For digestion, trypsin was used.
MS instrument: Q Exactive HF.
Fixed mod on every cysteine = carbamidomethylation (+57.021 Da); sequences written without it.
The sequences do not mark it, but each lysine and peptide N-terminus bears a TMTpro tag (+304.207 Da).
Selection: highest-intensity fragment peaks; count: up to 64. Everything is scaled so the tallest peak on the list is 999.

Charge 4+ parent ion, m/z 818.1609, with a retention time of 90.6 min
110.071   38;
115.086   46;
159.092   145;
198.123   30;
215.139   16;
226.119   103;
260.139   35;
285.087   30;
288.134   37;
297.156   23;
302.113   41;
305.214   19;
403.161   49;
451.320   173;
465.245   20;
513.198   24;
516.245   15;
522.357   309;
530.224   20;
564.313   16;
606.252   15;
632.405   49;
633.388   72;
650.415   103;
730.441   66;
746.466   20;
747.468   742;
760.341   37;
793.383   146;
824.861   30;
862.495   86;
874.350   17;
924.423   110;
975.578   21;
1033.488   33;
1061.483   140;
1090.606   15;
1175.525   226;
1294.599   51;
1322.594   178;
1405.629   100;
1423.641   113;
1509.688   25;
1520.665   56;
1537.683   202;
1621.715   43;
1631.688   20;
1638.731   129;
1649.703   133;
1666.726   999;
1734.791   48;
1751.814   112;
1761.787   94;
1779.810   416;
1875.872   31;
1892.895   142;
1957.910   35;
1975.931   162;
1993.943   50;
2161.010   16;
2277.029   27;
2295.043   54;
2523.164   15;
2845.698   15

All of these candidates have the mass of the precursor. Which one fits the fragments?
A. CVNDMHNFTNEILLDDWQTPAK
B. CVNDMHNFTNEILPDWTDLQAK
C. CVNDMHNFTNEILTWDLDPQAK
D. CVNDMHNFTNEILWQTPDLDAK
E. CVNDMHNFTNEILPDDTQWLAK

Pick C, CVNDMHNFTNEILTWDLDPQAK. Number of matched b and y ions: 14 for A, 15 for B, 22 for C, 14 for D and 14 for E.

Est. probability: 99%
Marked peaks:
* 451.320 = y(1)
* 522.357 = y(2)
* 650.415 = y(3)
* 747.468 = y(4)
* 862.495 = y(5)
* 975.578 = y(6)
* 1090.606 = y(7)
* 465.245 = b(1)
* 564.313 = b(2)
* 793.383 = b(4)
* 924.423 = b(5)
* 1061.483 = b(6)
* 1175.525 = b(7)
* 1322.594 = b(8)
* 1423.641 = b(9)
* 1537.683 = b(10)
* 1666.726 = b(11)
* 1779.810 = b(12)
* 1892.895 = b(13)
* 1993.943 = b(14)
* 2295.043 = b(16)
* 2523.164 = b(18)
* 632.405 = y(3)-18
* 633.388 = y(3)-17
* 730.441 = y(4)-17
* 1405.629 = b(9)-18
* 1520.665 = b(10)-17
* 760.341 = b(10)-18^2
* 1649.703 = b(11)-17
* 824.861 = b(11)-18^2
* 1761.787 = b(12)-18
* 1875.872 = b(13)-17
* 1975.931 = b(14)-18
* 2277.029 = b(16)-18
* 1033.488 = a(6)
* 1294.599 = a(8)
* 1509.688 = a(10)
* 1638.731 = a(11)
* 1751.814 = a(12)
* 198.123 = int(PQ-28)
* 215.139 = int(LT)
* 226.119 = int(PQ)
* 260.139 = int(TW-28)
* 288.134 = int(TW)
* 297.156 = int(PQA)
* 302.113 = int(WD)
* 403.161 = int(TWD)
* 516.245 = int(LTWD)
* 530.224 = int(WDLD)
* 110.071 = Imm-H
* 159.092 = Imm-W
* 305.214 = cleaved tag